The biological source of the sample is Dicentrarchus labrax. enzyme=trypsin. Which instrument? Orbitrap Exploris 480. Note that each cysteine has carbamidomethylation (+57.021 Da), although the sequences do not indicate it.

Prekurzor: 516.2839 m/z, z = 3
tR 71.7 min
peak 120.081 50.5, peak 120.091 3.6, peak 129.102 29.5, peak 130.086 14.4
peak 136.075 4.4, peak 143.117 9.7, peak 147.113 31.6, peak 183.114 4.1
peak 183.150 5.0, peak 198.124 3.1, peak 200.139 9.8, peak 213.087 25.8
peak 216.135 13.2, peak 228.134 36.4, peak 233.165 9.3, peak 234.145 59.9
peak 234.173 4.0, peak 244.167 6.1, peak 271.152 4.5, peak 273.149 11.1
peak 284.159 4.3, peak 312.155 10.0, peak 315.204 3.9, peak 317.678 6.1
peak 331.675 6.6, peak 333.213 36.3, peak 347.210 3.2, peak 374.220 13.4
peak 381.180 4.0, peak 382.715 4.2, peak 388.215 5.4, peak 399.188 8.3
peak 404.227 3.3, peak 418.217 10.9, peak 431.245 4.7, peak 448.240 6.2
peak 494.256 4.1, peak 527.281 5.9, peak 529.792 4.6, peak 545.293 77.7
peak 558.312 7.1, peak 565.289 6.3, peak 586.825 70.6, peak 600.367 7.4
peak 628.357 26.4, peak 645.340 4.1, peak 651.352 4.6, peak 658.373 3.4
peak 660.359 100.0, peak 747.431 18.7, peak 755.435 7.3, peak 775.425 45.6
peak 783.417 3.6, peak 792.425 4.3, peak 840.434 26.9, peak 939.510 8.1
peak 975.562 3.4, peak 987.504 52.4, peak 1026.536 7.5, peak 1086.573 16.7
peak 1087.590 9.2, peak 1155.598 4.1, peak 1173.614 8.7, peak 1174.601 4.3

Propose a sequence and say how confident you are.
GGIFGGRFPIPDVSK
Certainty: 99%
Other candidates: none

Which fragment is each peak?
120.08 → immonium F
129.10 → y1-H2O+
130.09 → y1-NH3+
147.11 → y1+
200.14 → a3+
213.09 → internal-PD
216.14 → y2-H2O+
228.13 → b3+
234.15 → y2+
271.15 → internal-GGR
273.15 → y5++
312.16 → internal-PDV
315.20 → y3-H2O+
333.21 → y3+
399.19 → internal-PDVS
418.22 → internal-FGGR
448.24 → y4+
527.28 → y5-H2O+
545.29 → y5+
558.31 → y10++
586.83 → y11++
645.34 → b7+
651.35 → y12-H2O++
658.37 → y6+
660.36 → y12++
755.44 → y7+

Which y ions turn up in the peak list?
y1, y2, y3, y4, y5, y6, y7, y10, y11 and y12.